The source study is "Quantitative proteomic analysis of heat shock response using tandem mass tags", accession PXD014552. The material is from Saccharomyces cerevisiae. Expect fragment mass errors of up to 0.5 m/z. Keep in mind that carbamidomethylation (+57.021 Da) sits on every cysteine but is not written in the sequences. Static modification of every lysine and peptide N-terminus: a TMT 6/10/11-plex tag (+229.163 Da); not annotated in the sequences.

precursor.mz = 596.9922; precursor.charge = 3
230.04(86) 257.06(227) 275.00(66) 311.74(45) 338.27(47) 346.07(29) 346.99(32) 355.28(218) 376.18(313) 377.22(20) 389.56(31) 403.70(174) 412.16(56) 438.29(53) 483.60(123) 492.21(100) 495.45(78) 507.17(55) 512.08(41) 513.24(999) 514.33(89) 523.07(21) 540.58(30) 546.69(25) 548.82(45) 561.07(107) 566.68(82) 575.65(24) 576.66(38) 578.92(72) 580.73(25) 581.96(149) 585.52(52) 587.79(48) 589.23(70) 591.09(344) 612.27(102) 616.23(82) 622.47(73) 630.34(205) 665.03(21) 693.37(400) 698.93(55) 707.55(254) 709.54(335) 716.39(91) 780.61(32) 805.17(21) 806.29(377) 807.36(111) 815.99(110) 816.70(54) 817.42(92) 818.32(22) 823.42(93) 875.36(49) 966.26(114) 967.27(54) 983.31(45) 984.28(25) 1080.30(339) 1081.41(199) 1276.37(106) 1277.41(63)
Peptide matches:
#1 YNWICNPVHK, 99%
Theoretical neutral mass: 1787.9547 Da
Mass error: +0.0 ppm
Intensity explained: 72%
Bonds covered: 8 of 9
Taxon: Saccharomyces cerevisiae
Order taken from the database: Y1-N2
What each peak is: 376.18: y1, 513.24: y2, 257.06: y2++, 612.27: y3, 709.54: y4, 355.28: y4++, 823.42: y5, 412.16: y5++, 983.31: y6, 492.21: y6++, 548.82: y7++, 507.17: b2, 693.37: b3, 806.29: b4, 966.26: b5, 483.60: b5++, 1080.30: b6, 589.23: b7++, 1276.37: b8, 707.55: b9++, 403.70: b4++ or y5-NH3++, 591.09: parent-H2O+++, 377.22: y1 iso1, 514.33: y2 iso1, 807.36: b4 iso1, 967.27: b5 iso1, 984.28: y6 iso1, 1081.41: b6 iso1, 1277.41: b8 iso1